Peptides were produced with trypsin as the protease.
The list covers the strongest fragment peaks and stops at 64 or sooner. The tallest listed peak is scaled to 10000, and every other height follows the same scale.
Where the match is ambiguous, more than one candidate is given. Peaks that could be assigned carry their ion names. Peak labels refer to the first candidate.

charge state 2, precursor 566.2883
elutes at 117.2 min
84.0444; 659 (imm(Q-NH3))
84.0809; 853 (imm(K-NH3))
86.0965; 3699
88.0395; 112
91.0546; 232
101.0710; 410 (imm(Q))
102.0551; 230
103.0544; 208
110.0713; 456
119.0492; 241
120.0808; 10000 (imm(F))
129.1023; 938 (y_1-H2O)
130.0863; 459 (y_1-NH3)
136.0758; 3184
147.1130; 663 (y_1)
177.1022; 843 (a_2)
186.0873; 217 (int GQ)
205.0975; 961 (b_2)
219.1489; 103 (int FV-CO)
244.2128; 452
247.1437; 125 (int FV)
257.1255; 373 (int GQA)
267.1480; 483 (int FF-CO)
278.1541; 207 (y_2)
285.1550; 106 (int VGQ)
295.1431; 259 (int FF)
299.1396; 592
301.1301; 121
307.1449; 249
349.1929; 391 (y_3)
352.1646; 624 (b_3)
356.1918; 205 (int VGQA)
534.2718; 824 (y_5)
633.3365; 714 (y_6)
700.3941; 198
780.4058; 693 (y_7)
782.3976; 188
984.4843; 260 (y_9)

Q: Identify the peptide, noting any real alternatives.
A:
1) FGFFVGQAMK: firm